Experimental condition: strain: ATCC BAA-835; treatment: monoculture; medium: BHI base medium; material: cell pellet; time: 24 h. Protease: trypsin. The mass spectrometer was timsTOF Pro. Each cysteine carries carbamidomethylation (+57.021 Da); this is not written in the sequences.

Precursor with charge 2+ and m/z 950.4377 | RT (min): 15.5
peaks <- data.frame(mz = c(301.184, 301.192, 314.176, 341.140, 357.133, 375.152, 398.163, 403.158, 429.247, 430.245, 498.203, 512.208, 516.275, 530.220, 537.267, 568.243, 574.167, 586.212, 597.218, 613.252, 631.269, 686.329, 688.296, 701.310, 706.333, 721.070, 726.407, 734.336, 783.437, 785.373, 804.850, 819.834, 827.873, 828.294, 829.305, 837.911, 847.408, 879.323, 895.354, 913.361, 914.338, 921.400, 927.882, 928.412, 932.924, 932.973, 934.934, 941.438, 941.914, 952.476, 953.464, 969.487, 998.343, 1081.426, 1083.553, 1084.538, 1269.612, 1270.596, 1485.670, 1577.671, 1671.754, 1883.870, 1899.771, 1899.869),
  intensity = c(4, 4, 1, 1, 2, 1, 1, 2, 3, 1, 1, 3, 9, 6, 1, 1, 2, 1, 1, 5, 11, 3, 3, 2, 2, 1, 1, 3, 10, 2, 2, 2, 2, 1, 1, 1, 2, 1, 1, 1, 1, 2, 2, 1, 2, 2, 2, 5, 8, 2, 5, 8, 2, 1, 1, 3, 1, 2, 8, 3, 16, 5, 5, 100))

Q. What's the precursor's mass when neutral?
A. 1898.861 Da, the result of (m/z minus 1.00728) times 2.

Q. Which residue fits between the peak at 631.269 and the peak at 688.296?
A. The spacing comes out at 57.027. That corresponds to glycine (G), residue mass 57.021.

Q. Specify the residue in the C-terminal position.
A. Lysine (K).

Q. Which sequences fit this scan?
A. EVWDTGENGEGPLSQGPK
Posterior probability: 99%

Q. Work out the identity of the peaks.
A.
precursor 1899.87
y16 1671.75
b5 631.27
y8 783.44
y5 516.28
y10 969.49
precursor-NH3++ 941.91
y15 1485.67
b4 530.22
precursor-H2O++ 941.44
b5-H2O 613.25
y3 301.18
y4 429.25
b6 688.30
b4-H2O 512.21
y15-H2O++ 734.34
y16-NH3++ 827.87
y10-NH3 952.48
internal WDT 403.16
y13 1269.61
y7 726.41
b8-NH3 914.34
y11 1083.55
b8-H2O 913.36

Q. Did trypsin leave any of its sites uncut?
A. There are none.